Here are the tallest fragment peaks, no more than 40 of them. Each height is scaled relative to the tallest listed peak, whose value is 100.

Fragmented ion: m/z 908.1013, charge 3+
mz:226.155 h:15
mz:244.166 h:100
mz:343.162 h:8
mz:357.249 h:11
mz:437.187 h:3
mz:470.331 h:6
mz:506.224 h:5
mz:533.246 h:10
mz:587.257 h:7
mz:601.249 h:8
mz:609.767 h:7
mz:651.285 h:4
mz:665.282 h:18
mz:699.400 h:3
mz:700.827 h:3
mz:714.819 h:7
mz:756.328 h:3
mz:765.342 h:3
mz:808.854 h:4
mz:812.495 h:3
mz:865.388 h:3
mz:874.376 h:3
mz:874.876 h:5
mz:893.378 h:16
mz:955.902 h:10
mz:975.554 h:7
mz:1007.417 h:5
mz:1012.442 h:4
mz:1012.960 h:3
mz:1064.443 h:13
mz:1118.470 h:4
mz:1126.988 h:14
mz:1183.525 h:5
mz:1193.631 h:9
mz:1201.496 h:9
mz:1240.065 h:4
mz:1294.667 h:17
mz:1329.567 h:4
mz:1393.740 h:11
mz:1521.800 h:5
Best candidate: GFRGDGSTDNGHQVTSMYLNDLLPK, confident, 99%
Modifications: none
Chemical formula: C116H180N34O40S
Matched intensity: 93%
Neutral mass: 2721.282 Da
Assignments: 226.16 [y2-H2O], 244.17 [y2], 343.16 [LND internal], 357.25 [y3], 437.19 [NGHQ internal], 470.33 [y4], 506.22 [YLND internal], 533.25 [b5], 601.25 [b12 2+], 665.28 [b13 2+], 699.40 [y6], 714.82 [b14 2+], 756.33 [b15-H2O 2+], 765.34 [b15 2+], 808.85 [b16 2+], 812.50 [y7], 874.38 [b17 2+], 874.88 [b17 2+ 13C], 893.38 [b9], 955.90 [b18 2+], 975.55 [y8], 1007.42 [b10], 1012.44 [b19 2+], 1064.44 [b11], 1118.47 [b21-NH3 2+], 1126.99 [b21 2+], 1183.53 [b22 2+], 1193.63 [y10], 1201.50 [b12], 1240.07 [b23 2+], 1294.67 [y11], 1329.57 [b13], 1393.74 [y12], 1521.80 [y13]

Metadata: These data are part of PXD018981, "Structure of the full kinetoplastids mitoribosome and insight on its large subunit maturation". Species listed for the study: Leishmania tarentolae and Trypanosoma cruzi cruzi. Proteins were proteolysed with trypsin. Note that the instrument was Q Exactive.